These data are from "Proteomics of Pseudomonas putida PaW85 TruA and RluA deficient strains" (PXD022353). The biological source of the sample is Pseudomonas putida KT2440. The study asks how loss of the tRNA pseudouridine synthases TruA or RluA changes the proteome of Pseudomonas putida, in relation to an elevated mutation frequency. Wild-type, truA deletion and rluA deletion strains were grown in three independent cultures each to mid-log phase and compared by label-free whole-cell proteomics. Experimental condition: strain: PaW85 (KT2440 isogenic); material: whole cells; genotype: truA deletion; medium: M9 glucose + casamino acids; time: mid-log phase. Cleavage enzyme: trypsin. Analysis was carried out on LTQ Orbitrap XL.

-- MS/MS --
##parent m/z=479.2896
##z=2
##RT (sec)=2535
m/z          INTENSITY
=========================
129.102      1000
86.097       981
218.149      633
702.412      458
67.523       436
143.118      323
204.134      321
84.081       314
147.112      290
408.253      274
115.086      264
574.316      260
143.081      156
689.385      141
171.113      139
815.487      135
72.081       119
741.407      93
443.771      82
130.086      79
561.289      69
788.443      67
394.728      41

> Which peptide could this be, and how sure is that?
AAIKELQGK, 0.99

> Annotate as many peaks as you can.
y1 147.11 | y2 204.13 | y5 574.32 | y6 702.41 | y7 815.49 | y7++ 408.25 | y8++ 443.77 | b2 143.08 | y1-H2O 129.10 | y1-NH3 130.09 | a2 115.09 | immonium K-NH3 84.08 | immonium L/I 86.10

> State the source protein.
Isocitrate dehydrogenase [NADP] (idh, Q88FS1), residues 96 to 104.